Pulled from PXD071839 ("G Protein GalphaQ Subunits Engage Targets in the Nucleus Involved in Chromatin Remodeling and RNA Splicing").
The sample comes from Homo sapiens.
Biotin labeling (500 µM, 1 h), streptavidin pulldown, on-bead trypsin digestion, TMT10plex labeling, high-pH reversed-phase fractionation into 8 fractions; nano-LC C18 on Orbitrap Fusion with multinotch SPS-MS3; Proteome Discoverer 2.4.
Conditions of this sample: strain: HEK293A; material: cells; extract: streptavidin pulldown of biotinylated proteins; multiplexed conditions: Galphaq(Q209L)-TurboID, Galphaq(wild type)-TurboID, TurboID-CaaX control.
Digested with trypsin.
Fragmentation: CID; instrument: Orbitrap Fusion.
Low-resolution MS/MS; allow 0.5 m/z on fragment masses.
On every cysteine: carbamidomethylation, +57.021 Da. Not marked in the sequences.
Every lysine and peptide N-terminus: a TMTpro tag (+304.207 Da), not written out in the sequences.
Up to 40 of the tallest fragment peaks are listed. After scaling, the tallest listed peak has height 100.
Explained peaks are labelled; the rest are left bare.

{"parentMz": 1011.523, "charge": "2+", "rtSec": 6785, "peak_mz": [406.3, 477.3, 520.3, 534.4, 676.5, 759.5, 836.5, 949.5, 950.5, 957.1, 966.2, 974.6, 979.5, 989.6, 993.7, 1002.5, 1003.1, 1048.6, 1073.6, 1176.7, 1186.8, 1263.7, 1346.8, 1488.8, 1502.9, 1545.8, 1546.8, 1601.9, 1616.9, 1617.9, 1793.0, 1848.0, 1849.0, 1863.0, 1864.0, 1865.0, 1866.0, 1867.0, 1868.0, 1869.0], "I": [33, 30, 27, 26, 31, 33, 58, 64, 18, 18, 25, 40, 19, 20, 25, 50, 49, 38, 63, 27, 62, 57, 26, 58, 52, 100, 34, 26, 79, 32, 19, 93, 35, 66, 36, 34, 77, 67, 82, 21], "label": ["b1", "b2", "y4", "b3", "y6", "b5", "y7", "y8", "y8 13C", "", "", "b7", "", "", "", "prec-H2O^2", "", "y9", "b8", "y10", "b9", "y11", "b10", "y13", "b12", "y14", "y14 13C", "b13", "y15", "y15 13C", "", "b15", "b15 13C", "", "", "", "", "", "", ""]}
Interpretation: TAGPQSQVLCGVVMDR
Confidence: 99%
Molecular formula: C78[13C]7H145N23[15N]2O27S2
Calculated mass: 2021.0359 Da
Share of listed intensity explained: 68%
Bond coverage: 12 of 15
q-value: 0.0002
Taxon: Homo sapiens
Observed mass: 2021.031 Da
Order not fixed by the main ion series: P4-Q5, G11-V12, M14-D15